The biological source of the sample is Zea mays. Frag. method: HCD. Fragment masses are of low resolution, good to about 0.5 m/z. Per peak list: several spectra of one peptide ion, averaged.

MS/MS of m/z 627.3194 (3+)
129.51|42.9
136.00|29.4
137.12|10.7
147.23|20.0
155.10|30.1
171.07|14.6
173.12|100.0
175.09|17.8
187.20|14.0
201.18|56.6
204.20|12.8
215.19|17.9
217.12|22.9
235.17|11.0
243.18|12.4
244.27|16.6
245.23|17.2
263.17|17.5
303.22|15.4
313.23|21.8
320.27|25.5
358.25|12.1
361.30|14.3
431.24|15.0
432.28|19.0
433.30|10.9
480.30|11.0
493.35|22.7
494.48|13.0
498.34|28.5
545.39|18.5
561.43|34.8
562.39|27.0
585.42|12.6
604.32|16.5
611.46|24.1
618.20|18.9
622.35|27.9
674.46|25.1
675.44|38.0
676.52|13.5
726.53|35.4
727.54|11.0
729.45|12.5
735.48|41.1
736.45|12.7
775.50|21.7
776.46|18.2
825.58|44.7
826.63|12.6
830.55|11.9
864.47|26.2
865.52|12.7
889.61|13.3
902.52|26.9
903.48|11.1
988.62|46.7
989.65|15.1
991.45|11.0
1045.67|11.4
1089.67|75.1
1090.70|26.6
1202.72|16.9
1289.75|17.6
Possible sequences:
1. AEFDGASITYVDIHTIK (confident)
Theoretical neutral mass: 1878.9363 Da
Bonds covered: 11 of 16
Order not shown by the fragments: A1-E2, F3-A6, T15-I16
Fragment assignments:
129.51|42.9 [?]
136.00|29.4 [imm. Y]
137.12|10.7 [?]
147.23|20.0 [y1+]
155.10|30.1 [?]
171.07|14.6 [?]
173.12|100.0 [a2+]
175.09|17.8 [?]
187.20|14.0 [?]
201.18|56.6 [b2+]
204.20|12.8 [?]
215.19|17.9 [?]
217.12|22.9 [?]
235.17|11.0 [?]
243.18|12.4 [?]
244.27|16.6 [?]
245.23|17.2 [?]
263.17|17.5 [?]
303.22|15.4 [?]
313.23|21.8 [?]
320.27|25.5 [a3+]
358.25|12.1 [?]
361.30|14.3 [y3+]
431.24|15.0 [?]
432.28|19.0 [?]
433.30|10.9 [?]
480.30|11.0 [?]
493.35|22.7 [?]
494.48|13.0 [?]
498.34|28.5 [y4+]
545.39|18.5 [y9++]
561.43|34.8 [?]
562.39|27.0 [?]
585.42|12.6 [?]
604.32|16.5 [?]
611.46|24.1 [y5+]
618.20|18.9 [?]
622.35|27.9 [?]
674.46|25.1 [?]
675.44|38.0 [?]
676.52|13.5 [?]
726.53|35.4 [y6+]
727.54|11.0 [y6+ isotope]
729.45|12.5 [?]
735.48|41.1 [?]
736.45|12.7 [?]
775.50|21.7 [?]
776.46|18.2 [?]
825.58|44.7 [y7+]
826.63|12.6 [y7+ isotope]
830.55|11.9 [?]
864.47|26.2 [?]
865.52|12.7 [?]
889.61|13.3 [?]
902.52|26.9 [?]
903.48|11.1 [?]
988.62|46.7 [y8+]
989.65|15.1 [y8+ isotope]
991.45|11.0 [?]
1045.67|11.4 [?]
1089.67|75.1 [y9+]
1090.70|26.6 [y9+ isotope]
1202.72|16.9 [y10+]
1289.75|17.6 [y11+]